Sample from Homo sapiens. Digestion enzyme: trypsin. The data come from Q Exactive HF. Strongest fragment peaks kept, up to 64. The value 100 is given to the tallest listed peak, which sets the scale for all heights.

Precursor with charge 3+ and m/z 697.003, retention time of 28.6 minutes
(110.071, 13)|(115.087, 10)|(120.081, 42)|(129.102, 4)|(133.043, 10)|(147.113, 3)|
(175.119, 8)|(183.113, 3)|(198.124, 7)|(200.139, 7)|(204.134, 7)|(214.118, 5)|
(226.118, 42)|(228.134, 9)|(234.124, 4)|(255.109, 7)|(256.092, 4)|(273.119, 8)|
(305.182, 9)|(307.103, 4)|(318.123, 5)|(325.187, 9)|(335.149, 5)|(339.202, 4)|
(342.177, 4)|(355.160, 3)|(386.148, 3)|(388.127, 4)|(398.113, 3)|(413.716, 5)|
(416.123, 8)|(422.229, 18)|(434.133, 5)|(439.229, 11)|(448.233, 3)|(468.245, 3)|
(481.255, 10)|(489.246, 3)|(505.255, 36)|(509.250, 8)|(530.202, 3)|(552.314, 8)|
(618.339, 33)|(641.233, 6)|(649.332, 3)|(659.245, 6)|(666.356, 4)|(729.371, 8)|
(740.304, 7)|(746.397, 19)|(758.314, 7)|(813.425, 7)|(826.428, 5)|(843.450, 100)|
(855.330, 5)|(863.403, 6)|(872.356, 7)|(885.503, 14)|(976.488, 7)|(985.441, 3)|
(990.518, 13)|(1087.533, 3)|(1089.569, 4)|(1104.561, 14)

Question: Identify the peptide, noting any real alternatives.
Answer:
1. EGSC[Carbamidomethyl]PQVNINFPQLGLC[Carbamidomethyl]R 0.99

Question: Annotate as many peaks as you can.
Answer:
175.12  y1+
335.15  y2+
448.23  y3+
505.26  y4+
618.34  y5+
746.40  y6+
843.45  y7+
422.23  y7++
990.52  y8+
1104.56  y9+
434.13  b4+
659.25  b6+
758.31  b7+
872.36  b8+
985.44  b9+
318.12  y2-NH3+
729.37  y6-NH3+
826.43  y7-NH3+
413.72  y7-NH3++
1087.53  y9-NH3+
256.09  b3-H2O+
416.12  b4-H2O+
641.23  b6-H2O+
740.30  b7-H2O+
855.33  b8-NH3+
198.12  int. PQ-CO
200.14  int. QV-CO
214.12  int. VN
226.12  int. PQ
228.13  int. QV
325.19  int. PQV
339.20  int. PQL
342.18  int. QVN
386.15  int. C[Carbamidomethyl]PQ
439.23  int. PQVN
489.25  int. NINF
552.31  int. PQVNI
666.36  int. PQVNIN
120.08  Imm-F
133.04  Imm-C(cam)

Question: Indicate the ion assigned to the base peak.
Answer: m/z: 843.450 | Ion: y7+ | Description: the last 7 residues (PQLGLCR), charge 1+

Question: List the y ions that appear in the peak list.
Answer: y1, y2, y3, y4, y5, y6, y7, y8 and y9.